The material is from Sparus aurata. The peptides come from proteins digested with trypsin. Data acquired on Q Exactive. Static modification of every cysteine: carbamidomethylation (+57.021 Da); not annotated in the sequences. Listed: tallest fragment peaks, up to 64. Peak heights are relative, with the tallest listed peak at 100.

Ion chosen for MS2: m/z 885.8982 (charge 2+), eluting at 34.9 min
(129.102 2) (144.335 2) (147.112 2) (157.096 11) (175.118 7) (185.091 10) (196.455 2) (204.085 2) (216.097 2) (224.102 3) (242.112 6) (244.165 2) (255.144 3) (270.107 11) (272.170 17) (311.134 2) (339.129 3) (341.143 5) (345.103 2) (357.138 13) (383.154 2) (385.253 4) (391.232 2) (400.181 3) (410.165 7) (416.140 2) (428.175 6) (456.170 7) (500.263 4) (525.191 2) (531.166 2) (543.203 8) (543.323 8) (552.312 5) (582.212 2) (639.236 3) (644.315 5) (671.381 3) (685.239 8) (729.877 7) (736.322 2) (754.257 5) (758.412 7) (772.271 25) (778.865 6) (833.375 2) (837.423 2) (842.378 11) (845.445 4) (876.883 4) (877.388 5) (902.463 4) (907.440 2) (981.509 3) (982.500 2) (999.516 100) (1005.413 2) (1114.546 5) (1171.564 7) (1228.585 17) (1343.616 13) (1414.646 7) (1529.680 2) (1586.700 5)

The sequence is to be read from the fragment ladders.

The uncharged mass of the precursor at m/z 885.8982 (2+) is 1769.782 Da.

y series, C-terminal residue first, counted from water plus a proton (19.018):
y1 175.118: +156.100 = R
y2 272.170: +97.052 = P
y3 385.253: +113.083 = L/I
y5 543.323: +158.070 = possibly A + S, or G + T
y6 671.381: +128.058 = Q
y7 758.412: +87.031 = S
y8 845.445: +87.033 = S
y9 902.463: +57.018 = G
y10 999.516: +97.053 = P
y11 1114.546: +115.030 = D
y12 1171.564: +57.018 = G
y13 1228.585: +57.021 = G
y14 1343.616: +115.031 = D
y15 1414.646: +71.030 = A
y16 1529.680: +115.034 = D
y17 1586.700: +57.020 = G
From the last y ion to the whole peptide (MH+): 184.09 = possibly P + S

We read the b series from the N-terminus, starting from a proton (1.007):
b2 185.091: +184.084 = possibly P + S
b3 242.112: +57.021 = G
b4 357.138: +115.026 = D
b5 428.175: +71.037 = A
b6 543.203: +115.028 = D
b? 772.271: +229.068 = possibly D + N

So far the sequence reads <gap 184.084>GDADGGDPGSSQ<gap 158.070>LPR, with masses in place of the unread parts. Mass does not tell L from I, so L stands for either.

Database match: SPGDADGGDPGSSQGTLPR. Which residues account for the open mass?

SP weighs 184.085, for the gap of 184.084.
GT weighs 158.069, for the gap of 158.070.
The peptide's calculated mass is 1769.782 Da.

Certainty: 99%
Fragment annotation: 157.096 = a2; 175.118 = y1; 185.091 = b2; 216.097 = int SQ; 224.102 = b3-H2O; 242.112 = b3; 255.144 = y2-NH3; 270.107 = int PGD; 272.170 = y2; 339.129 = b4-H2O; 341.143 = int PGDA; 345.103 = int DGGD; 357.138 = b4; 385.253 = y3; 400.181 = a5; 410.165 = b5-H2O; 428.175 = b5; 456.170 = int PGDAD; 500.263 = y10 2+; 525.191 = b6-H2O; 543.203 = b6; 543.323 = y5; 582.212 = b7-H2O; 639.236 = b8-H2O; 671.381 = y6; 754.257 = b9-H2O; 758.412 = y7; 772.271 = b9; 833.375 = y18-H2O 2+; 842.378 = y18 2+; 845.445 = y8; 876.883 = p-H2O 2+; 877.388 = p-NH3 2+; 902.463 = y9; 981.509 = y10-H2O; 982.500 = y10-NH3; 999.516 = y10; 1114.546 = y11; 1171.564 = y12; 1228.585 = y13; 1343.616 = y14; 1414.646 = y15; 1529.680 = y16; 1586.700 = y17